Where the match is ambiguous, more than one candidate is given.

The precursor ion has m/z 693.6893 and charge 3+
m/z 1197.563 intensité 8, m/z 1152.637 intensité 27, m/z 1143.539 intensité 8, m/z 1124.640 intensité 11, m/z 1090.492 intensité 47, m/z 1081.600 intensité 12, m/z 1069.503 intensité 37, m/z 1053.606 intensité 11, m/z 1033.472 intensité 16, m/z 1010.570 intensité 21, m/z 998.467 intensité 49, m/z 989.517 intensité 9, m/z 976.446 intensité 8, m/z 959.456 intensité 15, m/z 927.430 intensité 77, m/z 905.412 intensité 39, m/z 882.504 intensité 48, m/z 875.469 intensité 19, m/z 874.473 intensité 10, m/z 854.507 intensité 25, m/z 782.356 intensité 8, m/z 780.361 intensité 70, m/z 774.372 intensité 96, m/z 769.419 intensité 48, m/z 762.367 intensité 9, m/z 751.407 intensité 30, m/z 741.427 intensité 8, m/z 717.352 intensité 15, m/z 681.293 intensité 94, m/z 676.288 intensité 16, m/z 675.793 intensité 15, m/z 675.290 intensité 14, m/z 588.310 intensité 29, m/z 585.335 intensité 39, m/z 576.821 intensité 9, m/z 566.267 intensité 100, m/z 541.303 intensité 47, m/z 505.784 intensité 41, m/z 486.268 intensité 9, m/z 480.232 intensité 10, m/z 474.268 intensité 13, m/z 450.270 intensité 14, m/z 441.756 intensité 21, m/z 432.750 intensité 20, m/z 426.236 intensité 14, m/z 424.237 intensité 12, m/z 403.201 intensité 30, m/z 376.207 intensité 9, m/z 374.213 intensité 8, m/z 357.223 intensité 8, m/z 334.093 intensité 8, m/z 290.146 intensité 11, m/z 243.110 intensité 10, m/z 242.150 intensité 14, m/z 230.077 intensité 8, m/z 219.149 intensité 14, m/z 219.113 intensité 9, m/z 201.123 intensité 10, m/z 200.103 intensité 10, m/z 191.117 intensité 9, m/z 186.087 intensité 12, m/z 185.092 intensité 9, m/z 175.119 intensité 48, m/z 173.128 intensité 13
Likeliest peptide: VTRVEPSLQAAFVDYGGNR
Confidence: secure, 99%
Modifications: none
Molecular formula: C91H143N27O29
Calculated mass: 2078.0545 Da
From protein: Ribonuclease E (rne, Q5LS75)
Location: 47-65
Taxon: Ruegeria pomeroyi
Neutral mass: 2078.046 Da
Order not fixed by the main ion series: V1-T2, V4-E5, P6-S7, G16-N18
Fragment annotation: 173.128: a2 | 175.119: y1 | 185.092: int(PS) | 191.117: int(AF-CO) | 200.103: int(QA) | 201.123: b2 | 219.113: int(AF) | 242.150: int(LQ) | 357.223: b3 | 376.207: b7-H2O++ | 403.201: y4 | 426.236: int(PSLQ) | 432.750: b8-H2O++ | 441.756: b8++ | 486.268: int(TRVE) | 505.784: b9++ | 541.303: b10++ | 566.267: y5 | 576.821: b11++ | 585.335: b5 | 681.293: y6 | 741.427: a7 | 751.407: b7-H2O | 769.419: b7 | 780.361: y7 | 854.507: a8 | 882.504: b8 | 927.430: y8 | 998.467: y9 | 1010.570: b9 | 1053.606: a10 | 1069.503: y10 | 1081.600: b10 | 1124.640: a11 | 1152.637: b11 | 1197.563: y11

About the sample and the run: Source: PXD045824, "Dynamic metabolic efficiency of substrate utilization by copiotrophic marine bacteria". The study's record names Alteromonas macleodii and Ruegeria pomeroyi DSS-3. Proteolysis: trypsin. The spectra were recorded on Orbitrap Fusion.